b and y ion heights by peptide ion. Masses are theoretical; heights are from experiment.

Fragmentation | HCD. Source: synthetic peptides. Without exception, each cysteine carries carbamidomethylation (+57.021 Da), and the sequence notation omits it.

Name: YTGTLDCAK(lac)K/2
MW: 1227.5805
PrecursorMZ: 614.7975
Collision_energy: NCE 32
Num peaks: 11
147.113 999 y(1)
265.118 787 b(2)
322.140 96 b(3)
347.229 619 y(2)
418.266 223 y(3)
423.187 49 b(4)
482.742 35 y(8)++
578.297 18 y(4)
651.298 22 b(6)
964.477 205 y(8)
1082.482 28 b(9)

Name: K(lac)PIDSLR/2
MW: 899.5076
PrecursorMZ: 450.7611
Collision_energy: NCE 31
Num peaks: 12
175.119 518 y(1)
288.203 25 y(2)
298.176 190 b(2)
302.177 3 y(5)++
350.703 493 y(6)++
375.235 235 y(3)
411.260 150 b(3)
490.262 288 y(4)
603.346 364 y(5)
613.319 30 b(5)
700.399 999 y(6)
726.403 15 b(6)

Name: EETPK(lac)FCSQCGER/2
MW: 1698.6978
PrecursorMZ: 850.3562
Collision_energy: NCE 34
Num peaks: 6
175.119 764 y(1)
259.092 999 b(2)
304.162 93 y(2)
360.140 163 b(3)
361.183 528 y(3)
1339.529 50 b(10)

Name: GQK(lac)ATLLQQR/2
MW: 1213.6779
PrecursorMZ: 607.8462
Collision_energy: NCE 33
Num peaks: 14
175.119 161 y(1)
186.087 293 b(2)
303.178 99 y(2)
386.203 342 b(3)
431.236 200 y(3)
457.241 40 b(4)
515.306 41 y(8)++
544.320 296 y(4)
558.288 19 b(5)
657.404 246 y(5)
671.372 12 b(6)
758.452 722 y(6)
829.489 999 y(7)
1029.605 572 y(8)

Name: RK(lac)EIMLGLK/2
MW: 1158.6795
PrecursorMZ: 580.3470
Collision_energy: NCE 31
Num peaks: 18
147.113 999 y(1)
260.197 379 y(2)
300.179 86 b(4)++
317.218 309 y(3)
365.699 7 b(5)++
422.241 118 b(6)++
430.302 92 y(4)
450.752 38 b(7)++
486.267 114 b(3)
561.343 13 y(5)
599.351 174 b(4)
674.427 29 y(6)
730.392 272 b(5)
803.470 37 y(7)
843.476 236 b(6)
900.497 570 b(7)
1003.586 17 y(8)
1013.581 424 b(8)

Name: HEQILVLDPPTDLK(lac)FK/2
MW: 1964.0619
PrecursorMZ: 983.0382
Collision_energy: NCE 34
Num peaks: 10
147.113 366 y(1)
267.109 458 b(2)
395.167 269 b(3)
494.297 127 y(3)
508.251 233 b(4)
607.381 211 y(4)
621.336 176 b(5)
622.338 130 b(11)++
948.515 242 b(8)
1017.562 999 y(8)

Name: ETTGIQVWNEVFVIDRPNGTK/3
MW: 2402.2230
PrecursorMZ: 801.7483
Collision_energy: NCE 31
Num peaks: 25
147.113 442 y(1)
231.098 141 b(2)
248.160 88 y(2)
394.206 42 y(7)++
450.749 148 y(8)++
500.283 133 y(9)++
502.251 48 b(5)
516.278 178 y(5)
573.817 57 y(10)++
672.379 215 y(6)
687.872 71 y(12)++
744.894 221 y(13)++
787.406 205 y(7)
837.934 999 y(14)++
887.468 260 y(15)++
900.490 303 y(8)
999.558 385 y(9)
1008.039 40 y(17)++
1036.550 199 y(18)++
1137.598 24 y(20)++
1146.627 503 y(10)
1245.695 249 y(11)
1374.738 17 y(12)
1503.748 18 b(13)
1674.860 15 y(14)